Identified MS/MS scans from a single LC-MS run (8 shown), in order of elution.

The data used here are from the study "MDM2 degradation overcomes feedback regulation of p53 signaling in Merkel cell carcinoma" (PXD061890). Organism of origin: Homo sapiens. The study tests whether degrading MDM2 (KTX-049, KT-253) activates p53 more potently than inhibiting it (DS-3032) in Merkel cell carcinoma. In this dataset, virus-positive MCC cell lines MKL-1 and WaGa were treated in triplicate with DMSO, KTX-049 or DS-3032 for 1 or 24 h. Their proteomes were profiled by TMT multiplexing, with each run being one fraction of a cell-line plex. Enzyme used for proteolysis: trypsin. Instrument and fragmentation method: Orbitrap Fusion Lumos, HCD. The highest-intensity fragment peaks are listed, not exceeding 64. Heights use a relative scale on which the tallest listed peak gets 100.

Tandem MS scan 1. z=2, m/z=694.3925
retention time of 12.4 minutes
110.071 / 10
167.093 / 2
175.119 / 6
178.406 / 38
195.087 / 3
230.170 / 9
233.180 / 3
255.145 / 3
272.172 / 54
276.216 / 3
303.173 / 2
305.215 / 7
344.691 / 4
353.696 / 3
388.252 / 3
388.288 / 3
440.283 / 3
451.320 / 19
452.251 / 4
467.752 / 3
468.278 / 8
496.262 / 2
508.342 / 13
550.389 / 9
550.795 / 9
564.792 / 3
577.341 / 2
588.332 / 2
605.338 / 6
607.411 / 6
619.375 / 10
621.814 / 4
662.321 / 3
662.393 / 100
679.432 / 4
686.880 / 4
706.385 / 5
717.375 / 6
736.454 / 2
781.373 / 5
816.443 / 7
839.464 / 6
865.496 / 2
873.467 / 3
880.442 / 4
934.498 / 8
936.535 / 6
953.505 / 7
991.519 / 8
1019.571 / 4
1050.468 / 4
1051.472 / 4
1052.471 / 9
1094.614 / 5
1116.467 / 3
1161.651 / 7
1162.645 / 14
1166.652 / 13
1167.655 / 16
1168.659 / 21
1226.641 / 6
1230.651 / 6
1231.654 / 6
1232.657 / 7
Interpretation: [TMTpro]-M[Oxidation]AEEVGK[TMTpro] (confidence 0.90)
Formula: C47[13C]14H104N10[15N]4O19S
Mass error: +2.2 ppm
Bond coverage: 6 of 6
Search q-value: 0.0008
Source protein: Centromere protein F (CENPF, P49454)
Protein positions: 1335-1341
Residues the ladder does not order: none
Peaks accounted for: 305.215 is intact tag | 451.320 is y(1)+ | 452.251 is b(1)+ | 508.342 is y(2)+ | 588.332 is b(3)-CH4SO+ | 607.411 is y(3)+ | 662.393 is precursor-CH4SO++ | 717.375 is b(4)-CH4SO+ | 736.454 is y(4)+ | 781.373 is b(4)+ | 816.443 is b(5)-CH4SO+ | 865.496 is y(5)+ | 873.467 is b(6)-CH4SO+ | 880.442 is b(5)+ | 936.535 is y(6)+

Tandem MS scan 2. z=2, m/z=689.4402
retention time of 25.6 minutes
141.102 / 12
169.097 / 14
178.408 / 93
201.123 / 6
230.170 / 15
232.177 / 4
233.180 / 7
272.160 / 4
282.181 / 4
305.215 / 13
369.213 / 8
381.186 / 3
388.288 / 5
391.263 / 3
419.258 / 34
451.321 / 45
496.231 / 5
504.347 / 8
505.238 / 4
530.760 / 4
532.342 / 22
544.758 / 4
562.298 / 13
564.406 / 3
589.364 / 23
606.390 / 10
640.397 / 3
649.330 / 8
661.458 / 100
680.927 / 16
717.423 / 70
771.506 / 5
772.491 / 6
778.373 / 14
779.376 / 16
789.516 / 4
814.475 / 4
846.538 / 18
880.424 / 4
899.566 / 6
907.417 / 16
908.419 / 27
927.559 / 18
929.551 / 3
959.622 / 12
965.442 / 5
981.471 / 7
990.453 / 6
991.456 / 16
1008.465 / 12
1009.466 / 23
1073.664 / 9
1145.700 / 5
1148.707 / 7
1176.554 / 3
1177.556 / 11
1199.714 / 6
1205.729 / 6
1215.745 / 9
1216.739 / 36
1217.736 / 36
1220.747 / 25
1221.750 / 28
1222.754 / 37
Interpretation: [TMTpro]-NLGQPIK[TMTpro] (confidence 0.99)
Formula: C50[13C]14H110N12[15N]4O16
Mass error: +1.6 ppm
Bond coverage: 6 of 6
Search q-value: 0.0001
Source protein: Heat shock 70 kDa protein 4 (HSPA4, P34932)
Protein positions: 680-686
Residues the ladder does not order: none
Peaks accounted for: 305.215 is intact tag | 391.263 is a(1)+ | 419.258 is b(1)+ | 451.321 is y(1)+ | 504.347 is a(2)+ | 532.342 is b(2)+ | 564.406 is y(2)+ | 589.364 is b(3)+ | 661.458 is y(3)+ | 680.927 is precursor-NH3++ | 717.423 is b(4)+ | 771.506 is y(4)-H2O+ | 772.491 is y(4)-NH3+ | 789.516 is y(4)+ | 814.475 is b(5)+ | 846.538 is y(5)+ | 899.566 is a(6)+ | 927.559 is b(6)+ | 959.622 is y(6)+

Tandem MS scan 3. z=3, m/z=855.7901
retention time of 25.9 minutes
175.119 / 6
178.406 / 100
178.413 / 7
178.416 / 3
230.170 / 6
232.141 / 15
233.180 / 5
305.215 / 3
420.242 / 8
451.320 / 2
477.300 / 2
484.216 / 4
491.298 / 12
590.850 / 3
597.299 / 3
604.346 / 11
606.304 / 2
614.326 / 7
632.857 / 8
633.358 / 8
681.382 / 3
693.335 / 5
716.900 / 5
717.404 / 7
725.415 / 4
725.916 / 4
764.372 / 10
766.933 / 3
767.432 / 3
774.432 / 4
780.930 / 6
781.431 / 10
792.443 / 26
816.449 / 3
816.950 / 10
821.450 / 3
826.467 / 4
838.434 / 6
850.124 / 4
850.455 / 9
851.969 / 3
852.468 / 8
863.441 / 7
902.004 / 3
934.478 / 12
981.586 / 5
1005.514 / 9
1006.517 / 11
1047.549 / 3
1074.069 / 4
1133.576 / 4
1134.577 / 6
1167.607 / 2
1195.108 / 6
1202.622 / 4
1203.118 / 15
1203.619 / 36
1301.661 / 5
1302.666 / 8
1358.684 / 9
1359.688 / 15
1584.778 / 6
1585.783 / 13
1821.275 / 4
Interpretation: [TMTpro]-DK[TMTpro]EPEGPAQAAVASGC[Carbamidomethyl]LTR (confidence 0.99)
Formula: C96[13C]14H183N27[15N]4O36S
Mass error: -1.1 ppm
Bond coverage: 13 of 18
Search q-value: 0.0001
Source protein: Histone-lysine N-methyltransferase KMT5B (KMT5B, Q4FZB7)
Protein positions: 493-511
Residues the ladder does not order: K2-E3, P4-E5, G15-T18
Peaks accounted for: 175.119 is y(1)+ | 305.215 is intact tag | 420.242 is b(1)+ | 491.298 is b(3)++ | 604.346 is b(5)++ | 606.304 is y(5)+ | 632.857 is b(6)++ | 633.358 is b(6)++ iso1 | 681.382 is b(7)++ | 693.335 is y(6)+ | 716.900 is b(8)++ | 717.404 is b(8)++ iso1 | 764.372 is y(7)+ | 780.930 is b(9)++ | 781.431 is b(9)++ iso1 | 816.449 is b(10)++ | 850.124 is precursor-NH3+++ | 850.455 is precursor-NH3+++ iso1 | 851.969 is b(11)++ | 863.441 is y(8)+ | 934.478 is y(9)+ | 981.586 is b(3)+ | 1005.514 is y(10)+ | 1133.576 is y(11)+ | 1301.661 is y(13)+ | 1302.666 is y(13)+ iso1 | 1358.684 is y(14)+ | 1584.778 is y(16)+

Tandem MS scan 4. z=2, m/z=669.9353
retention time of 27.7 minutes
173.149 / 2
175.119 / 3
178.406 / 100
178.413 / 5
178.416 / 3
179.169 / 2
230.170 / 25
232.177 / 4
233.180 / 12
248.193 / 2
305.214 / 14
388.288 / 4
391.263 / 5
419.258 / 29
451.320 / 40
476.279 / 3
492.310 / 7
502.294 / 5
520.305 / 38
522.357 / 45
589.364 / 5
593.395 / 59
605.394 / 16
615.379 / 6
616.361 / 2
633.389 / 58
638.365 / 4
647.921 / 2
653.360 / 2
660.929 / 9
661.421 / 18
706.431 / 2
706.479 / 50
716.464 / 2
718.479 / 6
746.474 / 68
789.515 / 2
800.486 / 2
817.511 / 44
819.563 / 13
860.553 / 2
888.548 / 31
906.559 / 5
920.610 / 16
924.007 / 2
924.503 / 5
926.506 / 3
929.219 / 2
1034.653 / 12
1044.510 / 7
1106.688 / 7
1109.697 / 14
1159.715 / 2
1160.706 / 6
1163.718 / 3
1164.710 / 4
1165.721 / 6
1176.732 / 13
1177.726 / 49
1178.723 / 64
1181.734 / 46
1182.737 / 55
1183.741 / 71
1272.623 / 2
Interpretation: [TMTpro]-NTIIAAK[TMTpro] (confidence 0.85); else [TMTpro]-NTLLAAK[TMTpro] (confidence 0.10)
Leucine and isoleucine cannot be told apart here.
Formula: C48[13C]14H109N11[15N]4O16
Mass error: +2.4 ppm
Bond coverage: 6 of 6
Residues the ladder does not order: none
Peaks accounted for, assuming the first: 305.214 is intact tag | 391.263 is a(1)+ | 419.258 is b(1)+ | 451.320 is y(1)+ | 492.310 is a(2)+ | 502.294 is b(2)-H2O+ | 520.305 is b(2)+ | 522.357 is y(2)+ | 593.395 is y(3)+ | 605.394 is a(3)+ | 615.379 is b(3)-H2O+ | 616.361 is b(3)-NH3+ | 633.389 is b(3)+ | 660.929 is precursor-H2O++ | 661.421 is precursor-NH3++ | 706.479 is y(4)+ | 718.479 is a(4)+ | 746.474 is b(4)+ | 789.515 is a(5)+ | 800.486 is b(5)-NH3+ | 817.511 is b(5)+ | 819.563 is y(5)+ | 860.553 is a(6)+ | 888.548 is b(6)+ | 920.610 is y(6)+

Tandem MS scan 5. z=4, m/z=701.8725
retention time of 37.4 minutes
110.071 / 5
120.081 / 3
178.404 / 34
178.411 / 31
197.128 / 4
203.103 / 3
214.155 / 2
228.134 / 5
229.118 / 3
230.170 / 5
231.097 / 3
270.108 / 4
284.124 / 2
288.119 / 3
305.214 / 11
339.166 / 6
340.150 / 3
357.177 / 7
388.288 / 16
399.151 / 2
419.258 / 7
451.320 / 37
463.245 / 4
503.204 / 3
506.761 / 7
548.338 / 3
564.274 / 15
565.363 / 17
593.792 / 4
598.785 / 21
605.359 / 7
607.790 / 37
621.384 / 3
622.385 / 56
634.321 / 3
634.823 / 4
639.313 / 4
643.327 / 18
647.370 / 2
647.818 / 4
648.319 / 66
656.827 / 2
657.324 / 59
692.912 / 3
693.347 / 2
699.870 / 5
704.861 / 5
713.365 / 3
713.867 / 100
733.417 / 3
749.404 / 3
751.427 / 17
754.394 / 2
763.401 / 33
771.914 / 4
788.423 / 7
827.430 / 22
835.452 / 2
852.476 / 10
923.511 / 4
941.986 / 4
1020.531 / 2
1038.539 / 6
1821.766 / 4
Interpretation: [TMTpro]-NPNASHSDSVLVQIDATEGNK[TMTpro] (confidence 0.99)
Formula: C106[13C]14H196N30[15N]4O42
Mass error: +0.4 ppm
Bond coverage: 17 of 20
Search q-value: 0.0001
Source protein: Intermembrane lipid transfer protein VPS13C (VPS13C, Q709C8)
Protein positions: 2517-2537
Residues the ladder does not order: P2-S5
Peaks accounted for: 110.071 is imm. H | 203.103 is internal TE-CO | 228.134 is internal VQ | 229.118 is internal ID | 231.097 is internal TE | 270.108 is internal DAT-H2O | 288.119 is internal DAT | 305.214 is intact tag | 357.177 is internal QID | 419.258 is b(1)+ | 451.320 is y(1)+ | 463.245 is b(6)++ | 506.761 is b(7)++ | 548.338 is y(2)-NH3+ | 564.274 is b(8)++ | 565.363 is y(2)+ | 598.785 is b(9)-H2O++ | 605.359 is y(3)-NH3+ | 607.790 is b(9)++ | 622.385 is y(3)+ | 648.319 is b(10)-H2O++ | 657.324 is b(10)++ | 704.861 is b(11)-H2O++ | 713.867 is b(11)++ | 733.417 is y(4)-H2O+ | 751.427 is y(4)+ | 754.394 is b(12)-H2O++ | 763.401 is b(12)++ | 788.423 is b(5)+ | 827.430 is b(13)++ | 835.452 is y(5)-NH3+ | 852.476 is y(5)+ | 923.511 is y(6)+ | 1020.531 is y(7)-H2O+ | 1038.539 is y(7)+

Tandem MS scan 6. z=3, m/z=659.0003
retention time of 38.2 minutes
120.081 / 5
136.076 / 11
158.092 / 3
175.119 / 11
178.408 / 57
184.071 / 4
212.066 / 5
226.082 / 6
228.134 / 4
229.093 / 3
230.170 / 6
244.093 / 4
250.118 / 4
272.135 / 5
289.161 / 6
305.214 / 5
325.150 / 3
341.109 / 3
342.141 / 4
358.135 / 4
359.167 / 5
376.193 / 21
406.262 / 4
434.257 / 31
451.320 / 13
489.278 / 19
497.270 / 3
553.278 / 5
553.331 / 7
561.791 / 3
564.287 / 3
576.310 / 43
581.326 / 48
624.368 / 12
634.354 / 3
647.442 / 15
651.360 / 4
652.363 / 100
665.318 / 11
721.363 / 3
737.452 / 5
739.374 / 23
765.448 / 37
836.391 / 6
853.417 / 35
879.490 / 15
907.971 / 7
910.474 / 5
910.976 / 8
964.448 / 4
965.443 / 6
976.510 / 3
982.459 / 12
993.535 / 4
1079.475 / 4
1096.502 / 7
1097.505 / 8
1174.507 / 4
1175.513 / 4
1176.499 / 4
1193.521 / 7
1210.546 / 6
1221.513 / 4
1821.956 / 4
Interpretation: [TMTpro]-EFALNNENYSLSNR (confidence 0.99)
Formula: C79[13C]7H132N22[15N]2O29
Mass error: +1.2 ppm
Bond coverage: 13 of 13
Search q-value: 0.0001
Source protein: Leucine zipper protein 1 (LUZP1, Q86V48)
Protein positions: 406-419
Residues the ladder does not order: none
Peaks accounted for: 120.081 is imm. F | 136.076 is imm. Y | 158.092 is y(1)-NH3+ | 175.119 is y(1)+ | 226.082 is internal NE-H2O | 228.134 is internal LN | 229.093 is internal NN | 244.093 is internal NE | 272.135 is y(2)-NH3+ | 289.161 is y(2)+ | 305.214 is intact tag | 358.135 is internal NNE | 359.167 is y(3)-NH3+ | 376.193 is y(3)+ | 406.262 is a(1)+ | 434.257 is b(1)+ | 489.278 is y(4)+ | 553.331 is a(2)+ | 576.310 is y(5)+ | 581.326 is b(2)+ | 624.368 is a(3)+ | 634.354 is b(3)-H2O+ | 652.363 is b(3)+ | 721.363 is y(6)-H2O+ | 737.452 is a(4)+ | 739.374 is y(6)+ | 765.448 is b(4)+ | 836.391 is y(7)-NH3+ | 853.417 is y(7)+ | 879.490 is b(5)+ | 964.448 is y(8)-H2O+ | 976.510 is b(6)-NH3+ | 982.459 is y(8)+ | 993.535 is b(6)+ | 1079.475 is y(9)-NH3+ | 1096.502 is y(9)+ | 1097.505 is y(9)+ iso1 | 1193.521 is y(10)-NH3+ | 1210.546 is y(10)+

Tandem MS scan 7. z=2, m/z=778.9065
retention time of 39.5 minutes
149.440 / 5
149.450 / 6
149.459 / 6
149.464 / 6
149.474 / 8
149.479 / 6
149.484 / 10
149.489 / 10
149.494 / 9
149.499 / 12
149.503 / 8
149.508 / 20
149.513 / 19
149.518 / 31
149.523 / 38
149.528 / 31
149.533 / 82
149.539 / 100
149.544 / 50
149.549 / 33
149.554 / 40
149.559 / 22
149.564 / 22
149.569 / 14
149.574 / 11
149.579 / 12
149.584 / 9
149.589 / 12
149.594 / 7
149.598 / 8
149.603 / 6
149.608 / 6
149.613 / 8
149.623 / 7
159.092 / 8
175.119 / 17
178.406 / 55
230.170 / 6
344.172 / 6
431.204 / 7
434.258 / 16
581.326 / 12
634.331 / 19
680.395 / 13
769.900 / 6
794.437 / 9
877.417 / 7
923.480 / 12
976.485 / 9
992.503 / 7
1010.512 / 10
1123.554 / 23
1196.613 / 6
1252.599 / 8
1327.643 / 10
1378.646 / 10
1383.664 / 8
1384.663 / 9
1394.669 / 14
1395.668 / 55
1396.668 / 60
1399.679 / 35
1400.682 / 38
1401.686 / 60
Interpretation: [TMTpro]-EFVNESVSWR (confidence 0.99)
Formula: C64[13C]7H106N16[15N]2O21
Mass error: +1.9 ppm
Bond coverage: 8 of 9
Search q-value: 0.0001
Source protein: NEDD4-binding protein 1 (N4BP1, O75113)
Protein positions: 727-736
Residues the ladder does not order: V7-S8
Peaks accounted for: 159.092 is imm. W | 175.119 is y(1)+ | 344.172 is y(2)-NH3+ | 431.204 is y(3)-NH3+ | 434.258 is b(1)+ | 581.326 is b(2)+ | 634.331 is y(5)+ | 680.395 is b(3)+ | 769.900 is precursor-H2O++ | 794.437 is b(4)+ | 877.417 is y(7)+ | 923.480 is b(5)+ | 976.485 is y(8)+ | 992.503 is b(6)-H2O+ | 1010.512 is b(6)+ | 1123.554 is y(9)+ | 1196.613 is b(8)+

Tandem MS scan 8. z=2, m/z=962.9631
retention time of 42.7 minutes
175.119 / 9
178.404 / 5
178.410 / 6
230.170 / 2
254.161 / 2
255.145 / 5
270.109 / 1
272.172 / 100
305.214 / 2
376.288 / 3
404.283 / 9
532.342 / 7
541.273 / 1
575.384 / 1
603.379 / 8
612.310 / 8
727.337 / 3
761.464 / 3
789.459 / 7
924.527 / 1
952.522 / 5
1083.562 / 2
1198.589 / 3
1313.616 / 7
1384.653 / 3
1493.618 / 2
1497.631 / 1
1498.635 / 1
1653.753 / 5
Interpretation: [TMTpro]-VQAWYMDDAPGDPR (confidence 0.99)
Formula: C79[13C]7H126N20[15N]2O26S
Mass error: +0.3 ppm
Bond coverage: 11 of 13
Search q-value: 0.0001
Source protein: Acireductone dioxygenase (ADI1, Q9BV57)
Protein positions: 2-15
Residues the ladder does not order: P10-D12
Peaks accounted for: 175.119 is y(1)+ | 254.161 is y(2)-H2O+ | 255.145 is y(2)-NH3+ | 270.109 is internal PGD | 272.172 is y(2)+ | 305.214 is intact tag | 376.288 is a(1)+ | 404.283 is b(1)+ | 532.342 is b(2)+ | 541.273 is y(5)+ | 575.384 is a(3)+ | 603.379 is b(3)+ | 612.310 is y(6)+ | 727.337 is y(7)+ | 761.464 is a(4)+ | 789.459 is b(4)+ | 924.527 is a(5)+ | 952.522 is b(5)+ | 1083.562 is b(6)+ | 1198.589 is b(7)+ | 1313.616 is b(8)+ | 1384.653 is b(9)+ | 1653.753 is b(12)+